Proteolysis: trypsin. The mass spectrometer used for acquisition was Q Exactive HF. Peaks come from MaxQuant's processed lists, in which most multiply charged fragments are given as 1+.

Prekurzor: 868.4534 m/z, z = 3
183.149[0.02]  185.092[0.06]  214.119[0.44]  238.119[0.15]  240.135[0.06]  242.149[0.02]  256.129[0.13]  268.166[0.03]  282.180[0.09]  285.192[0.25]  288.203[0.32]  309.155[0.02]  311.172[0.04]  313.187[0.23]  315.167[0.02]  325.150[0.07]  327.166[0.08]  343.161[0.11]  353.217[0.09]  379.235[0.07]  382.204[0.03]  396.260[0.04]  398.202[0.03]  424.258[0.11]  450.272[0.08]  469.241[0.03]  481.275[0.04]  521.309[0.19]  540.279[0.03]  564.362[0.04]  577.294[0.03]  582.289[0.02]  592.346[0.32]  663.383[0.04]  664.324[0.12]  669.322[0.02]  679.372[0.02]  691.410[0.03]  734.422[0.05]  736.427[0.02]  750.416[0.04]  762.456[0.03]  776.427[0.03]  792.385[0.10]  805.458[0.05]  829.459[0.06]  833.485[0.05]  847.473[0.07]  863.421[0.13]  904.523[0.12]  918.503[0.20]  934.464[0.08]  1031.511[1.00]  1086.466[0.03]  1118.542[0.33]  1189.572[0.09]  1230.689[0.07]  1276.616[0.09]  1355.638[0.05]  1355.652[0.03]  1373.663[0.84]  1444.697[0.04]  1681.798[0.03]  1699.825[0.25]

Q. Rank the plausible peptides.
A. {"AAAVPAPLAAAPSAAPSASPAAQSSSDLR": "99%"}

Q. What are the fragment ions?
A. 1031.51: y10, 1373.66: y14, 214.12: b3, 1118.54: y11, 288.20: y2, 285.19: a4, 1699.83: y18, 313.19: b4, 521.31: int(PAPLAA), 238.12: int(APS-H2O), 256.13: int(APS), 863.42: y8, 664.32: y6, 904.52: b11, 343.16: int(PSAS), 424.26: int(PLAAA), 792.39: y7, 1189.57: y12, 1276.62: y13, 282.18: int(APL), 353.22: int(APLA), 934.46: y9, 450.27: int(PAPLA), 327.17: int(AAPS), 379.24: int(PAPL), 1230.69: b15, 185.09: int(PS), 240.14: int(AAP), 833.49: b10, 311.17: int(AAAP), 1444.70: y15, 481.28: b6, 268.17: int(AVP), 762.46: b9, 577.29: y5, 691.41: b8, 1681.80: y18-H2O, 1355.65: y14-H2O, 242.15: int(AAV)

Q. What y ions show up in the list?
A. y2, y5, y6, y7, y8, y9, y10, y11, y12, y13, y14, y15 and y18.

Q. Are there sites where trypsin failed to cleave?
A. Zero missed sites.